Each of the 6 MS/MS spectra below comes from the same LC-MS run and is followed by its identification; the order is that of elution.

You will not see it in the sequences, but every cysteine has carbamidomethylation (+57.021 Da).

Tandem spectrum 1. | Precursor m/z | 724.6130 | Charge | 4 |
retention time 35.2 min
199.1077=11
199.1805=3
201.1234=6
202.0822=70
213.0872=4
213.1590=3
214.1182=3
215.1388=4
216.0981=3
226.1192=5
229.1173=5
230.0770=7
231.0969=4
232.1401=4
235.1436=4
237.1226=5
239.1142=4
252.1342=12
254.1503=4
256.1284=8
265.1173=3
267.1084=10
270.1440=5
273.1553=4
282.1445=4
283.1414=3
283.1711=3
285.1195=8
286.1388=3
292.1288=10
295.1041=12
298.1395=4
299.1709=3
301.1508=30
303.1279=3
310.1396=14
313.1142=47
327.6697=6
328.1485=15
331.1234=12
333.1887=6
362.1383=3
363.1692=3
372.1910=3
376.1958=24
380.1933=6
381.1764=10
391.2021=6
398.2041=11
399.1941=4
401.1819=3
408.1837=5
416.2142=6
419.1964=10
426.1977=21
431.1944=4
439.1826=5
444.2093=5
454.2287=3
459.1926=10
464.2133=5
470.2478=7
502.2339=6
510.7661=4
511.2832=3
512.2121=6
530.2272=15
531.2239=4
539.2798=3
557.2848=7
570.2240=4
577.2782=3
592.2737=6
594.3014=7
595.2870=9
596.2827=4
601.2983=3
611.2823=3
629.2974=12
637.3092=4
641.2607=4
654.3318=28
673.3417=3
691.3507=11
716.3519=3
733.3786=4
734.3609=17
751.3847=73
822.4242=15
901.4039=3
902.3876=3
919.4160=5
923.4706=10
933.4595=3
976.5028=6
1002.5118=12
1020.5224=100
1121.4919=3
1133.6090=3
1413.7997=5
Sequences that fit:
1. SNVYQPTEMAVVLN(deam)GGTIPTAPPSHTGR - good
Explained intensity: 67%
Bonds covered: 16 of 27
Peak identities: 199.1077 (internal PT) | 201.1234 (internal LN(deam)-CO) | 202.0822 (b2) | 213.0872 (internal TE-H2O) | 213.1590 (internal VL) | 214.1182 (internal NV) | 215.1388 (internal TI) | 216.0981 (internal GGT) | 226.1192 (internal QP) | 229.1173 (internal LN(deam)) | 230.0770 (internal N(deam)GG) | 231.0969 (internal TE) | 232.1401 (y2) | 239.1142 (internal HT) | 252.1342 (internal PTA-H2O) | 270.1440 (internal PTA) | 273.1553 (a3) | 282.1445 (internal PPS) | 283.1414 (b3-H2O) | 286.1388 (internal LN(deam)G) | 292.1288 (internal YQ) | 301.1508 (b3) | 310.1396 (internal PTE-H2O) | 327.6697 (y6++) | 328.1485 (internal PTE) | 331.1234 (internal N(deam)GGT) | 333.1887 (y3) | 362.1383 (internal TEM) | 376.1958 (y7++) | 431.1944 (internal EMAV) | 459.1926 (internal PTEM) | 464.2133 (b4) | 470.2478 (y4) | 510.7661 (y10++) | 530.2272 (internal PTEMA) | 557.2848 (y5) | 592.2737 (b5) | 629.2974 (internal PTEMAV) | 637.3092 (y6-NH3) | 654.3318 (y6) | 733.3786 (y7-H2O) | 734.3609 (y7-NH3) | 751.3847 (y7) | 822.4242 (y8) | 901.4039 (b8-H2O) | 902.3876 (b8-NH3) | 919.4160 (b8) | 923.4706 (y9) | 1002.5118 (y10-H2O) | 1020.5224 (y10) | 1121.4919 (b10) | 1133.6090 (y11)

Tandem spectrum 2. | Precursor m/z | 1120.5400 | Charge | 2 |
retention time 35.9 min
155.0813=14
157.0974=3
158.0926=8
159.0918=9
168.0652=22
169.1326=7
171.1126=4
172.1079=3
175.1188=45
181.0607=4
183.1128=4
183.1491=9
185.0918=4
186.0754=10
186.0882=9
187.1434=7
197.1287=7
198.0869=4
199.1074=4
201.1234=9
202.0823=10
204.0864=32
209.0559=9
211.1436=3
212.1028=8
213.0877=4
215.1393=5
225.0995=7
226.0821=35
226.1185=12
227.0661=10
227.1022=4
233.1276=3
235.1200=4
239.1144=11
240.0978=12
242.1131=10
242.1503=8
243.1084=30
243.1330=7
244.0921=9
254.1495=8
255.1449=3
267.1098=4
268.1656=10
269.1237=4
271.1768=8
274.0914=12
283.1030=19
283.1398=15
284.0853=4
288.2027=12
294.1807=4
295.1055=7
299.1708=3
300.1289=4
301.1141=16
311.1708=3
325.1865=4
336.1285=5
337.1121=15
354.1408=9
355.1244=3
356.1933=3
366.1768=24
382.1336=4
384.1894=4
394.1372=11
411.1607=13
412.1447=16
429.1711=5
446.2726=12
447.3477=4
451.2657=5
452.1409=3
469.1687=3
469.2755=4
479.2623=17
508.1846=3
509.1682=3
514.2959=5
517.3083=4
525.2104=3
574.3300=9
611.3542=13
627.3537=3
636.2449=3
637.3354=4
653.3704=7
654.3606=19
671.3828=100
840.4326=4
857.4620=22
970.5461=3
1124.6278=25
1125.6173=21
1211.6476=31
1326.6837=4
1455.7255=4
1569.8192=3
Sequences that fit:
1. NQQDGQLEDSPGLWPGAGTIR isolated at M+1 - good
Explained intensity: 56%
Bonds covered: 13 of 20
Peak identities: 155.0813 (internal PG) | 157.0974 (internal SP-CO) | 158.0926 (y1-NH3) | 159.0918 (imm. W) | 171.1126 (internal GL) | 175.1188 (y1) | 185.0918 (internal SP) | 186.0882 (internal GQ) | 187.1434 (internal TI-CO) | 197.1287 (internal TI-H2O) | 215.1393 (internal TI) | 225.0995 (b2-H2O) | 226.0821 (b2-NH3) | 226.1185 (internal PGA) | 242.1131 (internal SPG) | 242.1503 (internal QL) | 243.1084 (b2) | 243.1330 (internal LE) | 244.0921 (internal QD) | 268.1656 (internal PGL) | 271.1768 (y2-NH3) | 283.1398 (internal PGAG) | 288.2027 (y2) | 299.1708 (internal GQL) | 301.1141 (internal QDG) | 354.1408 (b3-NH3) | 384.1894 (internal PGAGT) | 429.1711 (internal QQDG) | 446.2726 (y4) | 469.1687 (b4-NH3) | 517.3083 (y5) | 574.3300 (y6) | 653.3704 (y7-H2O) | 654.3606 (y7-NH3) | 671.3828 (y7) | 840.4326 (y8-NH3) | 857.4620 (y8) | 970.5461 (y9) | 1124.6278 (y11) | 1211.6476 (y12) | 1326.6837 (y13) | 1455.7255 (y14)

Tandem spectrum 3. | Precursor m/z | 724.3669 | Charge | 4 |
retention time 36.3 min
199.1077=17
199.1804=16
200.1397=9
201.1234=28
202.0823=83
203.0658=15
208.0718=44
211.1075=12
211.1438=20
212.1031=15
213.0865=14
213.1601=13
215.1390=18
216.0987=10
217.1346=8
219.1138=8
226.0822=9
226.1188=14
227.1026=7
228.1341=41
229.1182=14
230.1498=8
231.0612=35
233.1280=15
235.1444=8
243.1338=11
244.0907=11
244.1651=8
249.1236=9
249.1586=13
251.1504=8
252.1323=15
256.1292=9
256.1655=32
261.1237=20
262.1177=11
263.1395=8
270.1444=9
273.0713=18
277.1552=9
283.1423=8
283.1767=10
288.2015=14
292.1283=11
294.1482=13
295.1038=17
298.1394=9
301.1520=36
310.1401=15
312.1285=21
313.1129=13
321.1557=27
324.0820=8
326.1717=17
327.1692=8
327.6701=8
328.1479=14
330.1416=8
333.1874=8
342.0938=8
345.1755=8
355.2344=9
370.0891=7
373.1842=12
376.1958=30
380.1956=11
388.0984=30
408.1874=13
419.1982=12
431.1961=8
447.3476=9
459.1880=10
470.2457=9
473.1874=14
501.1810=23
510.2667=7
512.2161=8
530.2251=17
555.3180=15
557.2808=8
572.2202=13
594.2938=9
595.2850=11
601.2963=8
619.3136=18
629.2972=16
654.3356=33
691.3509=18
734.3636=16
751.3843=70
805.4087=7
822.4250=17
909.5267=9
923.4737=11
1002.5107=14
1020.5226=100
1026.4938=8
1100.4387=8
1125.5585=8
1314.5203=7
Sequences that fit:
1. SNVYQPTEMAVVLNGGTIPTAPPSHTGR - good
Explained intensity: 37%
Bonds covered: 10 of 27
Peak identities: 202.0823 (b2) | 216.0987 (internal GGT) | 252.1323 (internal PTA-H2O) | 270.1444 (internal PTA) | 283.1423 (b3-H2O) | 301.1520 (b3) | 310.1401 (internal PTE-H2O) | 327.1692 (internal QPT) | 327.6701 (y6++) | 328.1479 (internal PTE) | 330.1416 (internal NGGT) | 333.1874 (y3) | 376.1958 (y7++) | 431.1961 (internal EMAV) | 459.1880 (internal PTEM) | 470.2457 (y4) | 530.2251 (internal PTEMA) | 557.2808 (y5) | 629.2972 (internal PTEMAV) | 654.3356 (y6) | 734.3636 (y7-NH3) | 751.3843 (y7) | 805.4087 (y8-NH3) | 822.4250 (y8) | 923.4737 (y9) | 1002.5107 (y10-H2O) | 1020.5226 (y10)

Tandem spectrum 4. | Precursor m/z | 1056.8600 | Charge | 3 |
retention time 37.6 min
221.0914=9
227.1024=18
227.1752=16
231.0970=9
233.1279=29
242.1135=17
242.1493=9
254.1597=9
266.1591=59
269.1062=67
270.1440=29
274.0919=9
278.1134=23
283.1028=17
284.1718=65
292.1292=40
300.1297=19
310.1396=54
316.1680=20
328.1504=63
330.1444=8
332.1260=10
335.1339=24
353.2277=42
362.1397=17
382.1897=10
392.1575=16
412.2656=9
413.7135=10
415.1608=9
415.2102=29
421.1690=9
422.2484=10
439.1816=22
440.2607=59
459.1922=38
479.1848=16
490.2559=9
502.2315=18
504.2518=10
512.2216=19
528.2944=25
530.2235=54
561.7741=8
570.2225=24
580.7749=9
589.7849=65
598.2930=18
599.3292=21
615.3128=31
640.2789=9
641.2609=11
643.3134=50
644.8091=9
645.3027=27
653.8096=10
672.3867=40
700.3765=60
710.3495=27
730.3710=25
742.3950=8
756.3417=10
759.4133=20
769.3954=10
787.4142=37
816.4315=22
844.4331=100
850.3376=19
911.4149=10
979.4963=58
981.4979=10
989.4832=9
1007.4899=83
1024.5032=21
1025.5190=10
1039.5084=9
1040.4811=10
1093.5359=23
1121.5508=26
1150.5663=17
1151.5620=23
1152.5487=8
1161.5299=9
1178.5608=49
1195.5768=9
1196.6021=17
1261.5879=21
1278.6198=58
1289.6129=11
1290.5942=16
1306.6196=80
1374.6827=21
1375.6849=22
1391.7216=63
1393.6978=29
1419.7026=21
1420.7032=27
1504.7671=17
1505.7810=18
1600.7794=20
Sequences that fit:
1. RPVSPYSGYNGQLLTSVYQPTEMALMHK isolated at M+1 - good
Explained intensity: 65%
Bonds covered: 16 of 27
Peak identities: 254.1597 (b2) | 266.1591 (y2-H2O) | 284.1718 (y2) | 300.1297 (internal NGQ) | 310.1396 (internal PTE-H2O) | 316.1680 (internal MAL) | 328.1504 (internal PTE) | 332.1260 (internal EMA) | 335.1339 (internal GYN) | 353.2277 (b3) | 362.1397 (internal TEM) | 382.1897 (internal LMH) | 392.1575 (internal GYNG) | 412.2656 (a4) | 413.7135 (b8-H2O++) | 415.2102 (y3) | 422.2484 (b4-H2O) | 440.2607 (b4) | 459.1922 (internal PTEM) | 504.2518 (b9++) | 528.2944 (y4) | 530.2235 (internal PTEMA) | 580.7749 (b11-H2O++) | 589.7849 (b11++) | 599.3292 (y5) | 643.3134 (internal PTEMAL) | 644.8091 (b12-H2O++) | 645.3027 (b12-NH3++) | 653.8096 (b12++) | 700.3765 (b6) | 710.3495 (b13++) | 730.3710 (y6) | 759.4133 (a7) | 769.3954 (b7-H2O) | 787.4142 (b7) | 816.4315 (a8) | 844.4331 (b8) | 979.4963 (a9) | 989.4832 (b9-H2O) | 1007.4899 (b9) | 1039.5084 (y9-H2O) | 1040.4811 (y9-NH3) | 1093.5359 (a10) | 1121.5508 (b10) | 1150.5663 (a11) | 1151.5620 (a11 iso1) | 1161.5299 (b11-NH3) | 1178.5608 (b11) | 1278.6198 (a12) | 1289.6129 (b12-NH3) | 1306.6196 (b12) | 1419.7026 (b13) | 1420.7032 (b13 iso1)

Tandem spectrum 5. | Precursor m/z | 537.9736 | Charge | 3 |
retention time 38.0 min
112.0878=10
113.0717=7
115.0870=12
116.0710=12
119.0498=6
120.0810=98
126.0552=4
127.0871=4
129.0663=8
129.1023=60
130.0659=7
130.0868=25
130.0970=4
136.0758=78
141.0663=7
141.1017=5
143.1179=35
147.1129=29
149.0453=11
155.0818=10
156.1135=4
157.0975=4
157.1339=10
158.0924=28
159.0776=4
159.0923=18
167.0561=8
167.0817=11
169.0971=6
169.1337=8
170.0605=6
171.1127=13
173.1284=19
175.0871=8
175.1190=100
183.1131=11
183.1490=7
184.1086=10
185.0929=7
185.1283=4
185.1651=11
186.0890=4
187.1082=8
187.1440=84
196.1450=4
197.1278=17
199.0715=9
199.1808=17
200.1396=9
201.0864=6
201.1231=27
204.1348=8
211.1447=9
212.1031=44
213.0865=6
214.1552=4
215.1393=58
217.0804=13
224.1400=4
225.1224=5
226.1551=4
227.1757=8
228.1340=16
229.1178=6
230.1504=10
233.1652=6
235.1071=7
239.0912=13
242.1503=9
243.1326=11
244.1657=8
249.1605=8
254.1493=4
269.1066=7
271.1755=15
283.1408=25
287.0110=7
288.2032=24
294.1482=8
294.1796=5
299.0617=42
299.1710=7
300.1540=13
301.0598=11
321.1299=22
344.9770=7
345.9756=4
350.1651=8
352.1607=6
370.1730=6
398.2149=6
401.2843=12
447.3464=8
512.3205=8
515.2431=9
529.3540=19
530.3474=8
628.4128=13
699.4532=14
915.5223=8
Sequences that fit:
1. TLIPNASSEAVQLLR - firm
Explained intensity: 31%
Bonds covered: 8 of 14
Peak identities: 112.0878 (imm. R-NH3) | 158.0924 (y1-NH3) | 175.1190 (y1) | 187.1440 (a2) | 197.1278 (b2-H2O) | 215.1393 (b2) | 271.1755 (y2-NH3) | 283.1408 (internal PNA) | 288.2032 (y2) | 299.1710 (internal AVQ) | 300.1540 (internal EAV) | 370.1730 (internal PNAS) | 401.2843 (y3) | 512.3205 (y4-NH3) | 529.3540 (y4) | 628.4128 (y5) | 699.4532 (y6) | 915.5223 (y8)

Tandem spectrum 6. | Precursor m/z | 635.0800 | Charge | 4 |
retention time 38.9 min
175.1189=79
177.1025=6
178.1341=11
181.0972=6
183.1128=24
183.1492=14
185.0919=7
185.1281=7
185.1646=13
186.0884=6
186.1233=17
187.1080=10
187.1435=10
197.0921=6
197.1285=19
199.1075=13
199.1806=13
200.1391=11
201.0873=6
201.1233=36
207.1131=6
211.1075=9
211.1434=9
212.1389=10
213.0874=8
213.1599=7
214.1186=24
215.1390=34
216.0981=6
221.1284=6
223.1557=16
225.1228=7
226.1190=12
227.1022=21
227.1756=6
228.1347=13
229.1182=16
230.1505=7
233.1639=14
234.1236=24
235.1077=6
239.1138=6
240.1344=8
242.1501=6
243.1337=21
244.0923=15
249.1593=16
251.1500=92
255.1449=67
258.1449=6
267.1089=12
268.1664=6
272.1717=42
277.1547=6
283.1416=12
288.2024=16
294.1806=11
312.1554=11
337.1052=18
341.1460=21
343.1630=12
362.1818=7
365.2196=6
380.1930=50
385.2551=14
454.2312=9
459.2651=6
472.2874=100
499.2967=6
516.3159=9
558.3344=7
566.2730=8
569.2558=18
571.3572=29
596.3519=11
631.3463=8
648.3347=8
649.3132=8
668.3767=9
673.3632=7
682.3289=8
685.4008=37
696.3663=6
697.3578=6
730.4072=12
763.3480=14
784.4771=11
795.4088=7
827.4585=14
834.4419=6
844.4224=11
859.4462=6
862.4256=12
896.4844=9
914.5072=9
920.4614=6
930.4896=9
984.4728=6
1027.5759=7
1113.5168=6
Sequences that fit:
1. LHEWTKPEN(deam)LDFIEVNVSLPR - good
2. LHEWTKPENLDFIEVNVSLPR isolated at M+1 - speculative
3. LHEWTKPENLDFIEVN(deam)VSLPR - speculative
Explained intensity: 40%
Bonds covered: 10 of 20
Peak identities (first sequence): 175.1189 (y1) | 223.1557 (a2) | 228.1347 (y4-NH3++) | 251.1500 (b2) | 255.1449 (y2-NH3) | 272.1717 (y2) | 343.1630 (internal EVN) | 362.1818 (b3-H2O) | 380.1930 (b3) | 385.2551 (y3) | 472.2874 (y4) | 566.2730 (b4) | 571.3572 (y5) | 649.3132 (b5-H2O) | 668.3767 (y6-NH3) | 685.4008 (y6) | 795.4088 (b6) | 896.4844 (y8-NH3)

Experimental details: Species sampled: Homo sapiens. The sample: material: urinary exosomes. The proteins had been digested by trypsin. Dissociation method: HCD.